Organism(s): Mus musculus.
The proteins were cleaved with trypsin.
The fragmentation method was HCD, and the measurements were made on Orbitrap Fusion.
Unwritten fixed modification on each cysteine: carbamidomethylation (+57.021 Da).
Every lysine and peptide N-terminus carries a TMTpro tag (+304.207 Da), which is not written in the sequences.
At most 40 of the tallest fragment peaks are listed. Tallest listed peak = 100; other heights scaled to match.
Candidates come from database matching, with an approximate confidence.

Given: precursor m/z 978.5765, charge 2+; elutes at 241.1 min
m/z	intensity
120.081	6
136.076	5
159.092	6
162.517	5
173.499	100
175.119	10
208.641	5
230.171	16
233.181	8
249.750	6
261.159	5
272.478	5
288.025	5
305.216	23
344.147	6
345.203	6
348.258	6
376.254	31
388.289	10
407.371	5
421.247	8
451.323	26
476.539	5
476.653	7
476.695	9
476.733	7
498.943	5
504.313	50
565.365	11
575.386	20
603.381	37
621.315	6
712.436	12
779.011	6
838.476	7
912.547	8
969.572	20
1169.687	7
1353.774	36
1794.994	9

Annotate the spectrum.
451.323,y_1
565.365,y_2
712.436,y_3
912.547,y_5
969.572,y_6
1169.687,y_8
1353.774,y_10
376.254,b_1
504.313,b_2
603.381,b_3
348.258,a_1
575.386,a_3
261.159,int. LF
120.081,imm(F)
305.216,intact tag

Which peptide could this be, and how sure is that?
AQVPSSLGSLFNK
Assignment confidence: very high, 99%